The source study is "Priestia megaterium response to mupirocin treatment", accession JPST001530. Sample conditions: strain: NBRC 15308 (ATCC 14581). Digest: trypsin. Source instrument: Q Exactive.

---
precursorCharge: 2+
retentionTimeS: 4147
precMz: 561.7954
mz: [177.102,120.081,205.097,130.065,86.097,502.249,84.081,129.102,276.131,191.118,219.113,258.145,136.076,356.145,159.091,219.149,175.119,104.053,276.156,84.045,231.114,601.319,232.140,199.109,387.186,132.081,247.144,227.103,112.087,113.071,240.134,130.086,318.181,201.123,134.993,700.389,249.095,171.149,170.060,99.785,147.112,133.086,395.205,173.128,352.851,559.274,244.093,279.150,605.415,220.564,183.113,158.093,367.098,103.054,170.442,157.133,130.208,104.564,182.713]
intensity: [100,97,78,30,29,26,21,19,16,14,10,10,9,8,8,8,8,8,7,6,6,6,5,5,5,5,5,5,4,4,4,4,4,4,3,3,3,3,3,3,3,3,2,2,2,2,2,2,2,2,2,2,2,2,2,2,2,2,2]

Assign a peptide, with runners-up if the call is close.
GFAFVVPEEK
Reliability: 99%

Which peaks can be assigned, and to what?
177.102,a2
120.081,immonium F
205.097,b2
502.249,y4
84.081,immonium K-NH3
129.102,y1-H2O
276.131,b3
191.118,internal FA-CO
219.113,internal FA
258.145,y2-H2O
356.145,internal PEE
219.149,internal FV-CO
276.156,y2
84.045,immonium E-H2O
601.319,y5
199.109,internal PE-CO
387.186,y3-H2O
247.144,internal FV
227.103,internal PE
130.086,y1-NH3
318.181,internal AFV
700.389,y6
147.112,y1

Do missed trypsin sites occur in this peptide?
Zero.

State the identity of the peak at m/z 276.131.
What appears at m/z 276.131 is b3, namely the first 3 residues (GFA), charge 1+.

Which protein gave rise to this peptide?
Ribonuclease R (rnr, A0A0B6ANJ0), residues 84 to 93.

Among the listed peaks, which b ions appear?
b2 and b3.